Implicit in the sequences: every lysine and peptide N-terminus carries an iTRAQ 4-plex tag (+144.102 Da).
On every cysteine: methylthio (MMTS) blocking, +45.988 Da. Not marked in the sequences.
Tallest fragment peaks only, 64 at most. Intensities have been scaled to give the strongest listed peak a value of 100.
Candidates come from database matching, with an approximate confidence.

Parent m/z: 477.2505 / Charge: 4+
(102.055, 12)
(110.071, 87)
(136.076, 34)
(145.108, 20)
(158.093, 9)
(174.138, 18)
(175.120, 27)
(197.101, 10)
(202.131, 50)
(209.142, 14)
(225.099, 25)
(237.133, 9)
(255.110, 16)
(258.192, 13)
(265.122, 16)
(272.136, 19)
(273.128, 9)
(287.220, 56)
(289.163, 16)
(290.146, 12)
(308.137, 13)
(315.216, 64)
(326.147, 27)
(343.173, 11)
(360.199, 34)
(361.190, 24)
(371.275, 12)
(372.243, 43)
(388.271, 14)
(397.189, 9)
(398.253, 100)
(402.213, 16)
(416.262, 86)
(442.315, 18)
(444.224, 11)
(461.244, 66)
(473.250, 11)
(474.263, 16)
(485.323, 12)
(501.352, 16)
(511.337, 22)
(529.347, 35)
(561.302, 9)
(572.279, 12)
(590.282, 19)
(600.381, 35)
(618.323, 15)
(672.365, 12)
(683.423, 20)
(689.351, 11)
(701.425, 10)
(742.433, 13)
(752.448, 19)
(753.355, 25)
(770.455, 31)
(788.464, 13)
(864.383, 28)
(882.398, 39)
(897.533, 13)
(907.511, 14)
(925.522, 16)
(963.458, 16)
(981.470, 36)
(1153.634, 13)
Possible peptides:
1. GITIATSHVEYETANR, 99%
Elemental formula: C79[13C]3H132N23[15N]O28; Error: +0.8 ppm; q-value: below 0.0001; From protein: Elongation factor Tu (tuf-2, B7J452); Measured neutral mass: 1904.973 Da; Order not fixed by the main ion series: none
Peak annotations: 102.055 Imm-E | 110.071 Imm-H | 136.076 Imm-Y | 145.108 intact tag | 158.093 y_1-NH3 | 174.138 a_1 | 175.120 y_1 | 202.131 b_1 | 209.142 HV-CO internal | 225.099 SH internal | 237.133 HV internal | 272.136 y_2-NH3 | 287.220 a_2 | 289.163 y_2 | 308.137 TSH-H2O internal | 315.216 b_2 | 326.147 TSH internal | 343.173 y_3-NH3 | 360.199 y_3 | 388.271 a_3 | 398.253 b_3-H2O | 416.262 b_3 | 444.224 y_4-NH3 | 461.244 y_4 | 501.352 a_4 | 511.337 b_4-H2O | 529.347 b_4 | 572.279 y_5-H2O | 590.282 y_5 | 600.381 b_5 | 683.423 b_6-H2O | 701.425 b_6 | 753.355 y_6 | 770.455 b_7-H2O | 788.464 b_7 | 864.383 y_7-H2O | 882.398 y_7 | 897.533 a_8 | 907.511 b_8-H2O | 925.522 b_8 | 963.458 y_8-H2O | 981.470 y_8 | 1153.634 b_10

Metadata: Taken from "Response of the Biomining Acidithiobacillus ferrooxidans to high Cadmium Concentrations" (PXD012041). Biological source: Acidithiobacillus ferrooxidans ATCC 53993. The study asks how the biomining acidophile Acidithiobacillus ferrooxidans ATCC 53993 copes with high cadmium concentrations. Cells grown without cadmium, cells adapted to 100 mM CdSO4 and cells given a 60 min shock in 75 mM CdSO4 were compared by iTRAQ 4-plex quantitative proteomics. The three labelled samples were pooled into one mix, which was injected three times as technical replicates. Cleavage enzyme: trypsin. The mass spectrometer used for acquisition was TripleTOF 5600.